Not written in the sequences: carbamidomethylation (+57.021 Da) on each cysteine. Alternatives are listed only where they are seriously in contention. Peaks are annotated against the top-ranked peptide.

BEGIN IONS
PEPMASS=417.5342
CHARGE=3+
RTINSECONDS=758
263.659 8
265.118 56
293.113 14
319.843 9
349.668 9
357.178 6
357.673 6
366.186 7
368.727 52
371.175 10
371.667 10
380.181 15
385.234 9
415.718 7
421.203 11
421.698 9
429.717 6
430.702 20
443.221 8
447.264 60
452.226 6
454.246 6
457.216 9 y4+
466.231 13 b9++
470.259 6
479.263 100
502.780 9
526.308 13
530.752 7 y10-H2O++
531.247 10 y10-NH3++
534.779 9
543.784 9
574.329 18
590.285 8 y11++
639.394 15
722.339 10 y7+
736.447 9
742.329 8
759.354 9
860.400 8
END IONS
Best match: ATQDIHGAHVMA [0.50]
Measured neutral mass: 1249.581 Da

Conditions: In terms of species, the sample is from Myxococcus xanthus DK 1622. Sample details: strain: DK1622 background; material: cells. The enzyme used for digestion was trypsin. The instrument was Orbitrap Exploris 480, and the fragmentation method was HCD.